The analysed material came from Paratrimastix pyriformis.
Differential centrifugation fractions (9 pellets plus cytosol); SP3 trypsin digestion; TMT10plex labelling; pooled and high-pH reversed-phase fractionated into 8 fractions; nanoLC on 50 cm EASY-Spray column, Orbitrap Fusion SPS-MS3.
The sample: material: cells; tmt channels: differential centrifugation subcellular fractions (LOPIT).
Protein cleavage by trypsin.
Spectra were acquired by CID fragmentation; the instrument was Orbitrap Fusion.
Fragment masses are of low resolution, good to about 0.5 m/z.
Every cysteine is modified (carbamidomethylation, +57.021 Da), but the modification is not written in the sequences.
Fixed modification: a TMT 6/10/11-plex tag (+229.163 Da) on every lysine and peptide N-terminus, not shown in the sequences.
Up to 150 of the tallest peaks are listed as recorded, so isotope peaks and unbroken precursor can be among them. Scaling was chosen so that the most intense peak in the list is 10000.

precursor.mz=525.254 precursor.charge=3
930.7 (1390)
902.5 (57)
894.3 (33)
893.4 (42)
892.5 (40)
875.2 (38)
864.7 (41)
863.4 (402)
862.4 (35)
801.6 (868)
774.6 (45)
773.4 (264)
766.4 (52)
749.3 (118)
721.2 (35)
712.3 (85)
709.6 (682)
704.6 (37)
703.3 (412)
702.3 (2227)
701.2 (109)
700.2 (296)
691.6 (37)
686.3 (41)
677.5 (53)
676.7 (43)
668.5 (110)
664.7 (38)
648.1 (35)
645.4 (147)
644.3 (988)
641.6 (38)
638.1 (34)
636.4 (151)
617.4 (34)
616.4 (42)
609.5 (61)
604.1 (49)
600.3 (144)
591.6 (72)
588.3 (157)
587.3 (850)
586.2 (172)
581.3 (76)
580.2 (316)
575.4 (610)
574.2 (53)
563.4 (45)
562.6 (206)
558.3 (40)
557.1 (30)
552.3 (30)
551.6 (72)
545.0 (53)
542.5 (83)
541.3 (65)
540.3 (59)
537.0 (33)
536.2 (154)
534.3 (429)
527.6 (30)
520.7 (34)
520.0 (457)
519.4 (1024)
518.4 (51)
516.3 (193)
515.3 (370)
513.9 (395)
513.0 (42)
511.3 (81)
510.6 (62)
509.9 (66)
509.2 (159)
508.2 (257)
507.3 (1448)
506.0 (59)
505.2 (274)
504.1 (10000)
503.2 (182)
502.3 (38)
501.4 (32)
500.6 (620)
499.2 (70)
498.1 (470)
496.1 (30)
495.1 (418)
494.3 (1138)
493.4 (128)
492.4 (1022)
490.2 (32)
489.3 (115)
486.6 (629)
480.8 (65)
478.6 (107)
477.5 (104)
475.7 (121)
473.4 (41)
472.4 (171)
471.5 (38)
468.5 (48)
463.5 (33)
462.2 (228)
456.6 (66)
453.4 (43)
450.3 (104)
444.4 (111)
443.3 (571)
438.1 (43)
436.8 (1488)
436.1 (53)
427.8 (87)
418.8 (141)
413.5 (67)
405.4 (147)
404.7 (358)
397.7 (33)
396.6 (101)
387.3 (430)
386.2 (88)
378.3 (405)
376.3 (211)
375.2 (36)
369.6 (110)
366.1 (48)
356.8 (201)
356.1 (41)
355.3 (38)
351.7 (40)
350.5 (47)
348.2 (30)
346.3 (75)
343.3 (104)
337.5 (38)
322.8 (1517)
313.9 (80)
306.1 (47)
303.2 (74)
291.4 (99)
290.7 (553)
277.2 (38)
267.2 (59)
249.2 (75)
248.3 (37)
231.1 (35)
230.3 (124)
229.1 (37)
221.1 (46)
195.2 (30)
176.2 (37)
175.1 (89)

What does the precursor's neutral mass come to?
Evaluating 3 × (m/z − 1.00728) gives 1572.740 Da.

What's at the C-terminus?
That is arginine (R).

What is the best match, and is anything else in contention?
LEDDVEHGM[+15.9949]QR
How sure: confident

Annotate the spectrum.
b4 = 702.3, y5^2+ = 322.8, y7^2+ = 436.8, y4 = 507.3, y8^2+ = 494.3, precursor-H2O^3+ = 519.4, y5 = 644.3, b5 = 801.6, b3 = 587.3, y6^2+ = 387.3, b7^2+ = 534.3, b4 isotope = 703.3, y6-H2O^2+ = 378.3, y6 = 773.4, y4 isotope = 508.2, b3 isotope = 588.3, y5 isotope = 645.4